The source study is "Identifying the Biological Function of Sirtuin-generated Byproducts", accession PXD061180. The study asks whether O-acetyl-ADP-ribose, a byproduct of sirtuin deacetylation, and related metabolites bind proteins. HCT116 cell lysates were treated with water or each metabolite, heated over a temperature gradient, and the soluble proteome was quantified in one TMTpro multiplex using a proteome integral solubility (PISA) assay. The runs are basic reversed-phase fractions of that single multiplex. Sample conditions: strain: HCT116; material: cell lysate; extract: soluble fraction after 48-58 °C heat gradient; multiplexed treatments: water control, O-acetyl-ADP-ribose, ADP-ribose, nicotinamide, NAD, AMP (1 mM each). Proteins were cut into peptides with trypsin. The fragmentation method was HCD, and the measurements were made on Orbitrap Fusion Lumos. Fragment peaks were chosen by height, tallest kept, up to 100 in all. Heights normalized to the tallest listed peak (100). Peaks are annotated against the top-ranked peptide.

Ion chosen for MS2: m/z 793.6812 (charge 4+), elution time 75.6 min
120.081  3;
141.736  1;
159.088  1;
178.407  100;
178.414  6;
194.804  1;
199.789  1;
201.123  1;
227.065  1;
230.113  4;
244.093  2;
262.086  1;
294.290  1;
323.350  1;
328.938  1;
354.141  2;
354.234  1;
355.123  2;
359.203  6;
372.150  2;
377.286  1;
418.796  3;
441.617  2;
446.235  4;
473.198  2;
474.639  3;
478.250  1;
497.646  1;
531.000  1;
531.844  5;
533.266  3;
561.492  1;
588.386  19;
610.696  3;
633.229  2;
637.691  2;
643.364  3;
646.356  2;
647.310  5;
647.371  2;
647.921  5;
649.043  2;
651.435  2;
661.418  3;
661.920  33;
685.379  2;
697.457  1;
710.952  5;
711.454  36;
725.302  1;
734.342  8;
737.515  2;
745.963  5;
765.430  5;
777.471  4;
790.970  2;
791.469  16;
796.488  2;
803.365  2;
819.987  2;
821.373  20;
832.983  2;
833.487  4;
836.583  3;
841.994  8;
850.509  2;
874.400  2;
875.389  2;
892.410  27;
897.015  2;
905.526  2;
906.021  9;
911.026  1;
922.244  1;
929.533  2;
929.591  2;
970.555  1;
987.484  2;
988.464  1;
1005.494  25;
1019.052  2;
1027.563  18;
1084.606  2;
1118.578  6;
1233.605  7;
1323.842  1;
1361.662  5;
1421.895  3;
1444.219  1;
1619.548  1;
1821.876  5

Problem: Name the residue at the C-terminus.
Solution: The residue is arginine (R).

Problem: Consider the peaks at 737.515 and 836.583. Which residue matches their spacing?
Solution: The observed gap, 99.068, agrees with the residue mass of valine (V), 99.068.

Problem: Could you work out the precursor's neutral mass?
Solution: 3170.696 Da = 4 × (m/z − 1.00728).

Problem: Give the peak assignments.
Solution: y3 at 359.203, y4 at 446.235, y5 at 533.266, y6 at 647.310, y7 at 734.342, y8 at 821.373, y9 at 892.410, y10 at 1005.494, y11 at 1118.578, y12 at 1233.605, y13 at 1361.662, b1 at 737.515, b2 at 836.583, b2++ at 418.796, b4++ at 531.844, b5++ at 588.386, b6++ at 661.920, b7 at 1421.895, b7++ at 711.454, b8++ at 791.469, b9++ at 841.994, b10++ at 906.021, b12++ at 1027.563, y8-H2O at 803.365, y9-H2O at 874.400, y9-NH3 at 875.389, y10-H2O at 987.484, y10-NH3 at 988.464, b9-H2O++ at 832.983, b10-H2O++ at 897.015, b12-NH3++ at 1019.052, internal-TQ at 230.113, internal-QD at 244.093, internal-C(+57.02)T at 262.086, internal-QQD at 372.150, internal-TQQD at 473.198, F immonium at 120.081

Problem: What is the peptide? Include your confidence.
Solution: (+304.21)-K(+304.21)VPELFVC(+57.02)TQQDILASSNSSPSR
Assignment confidence: 99%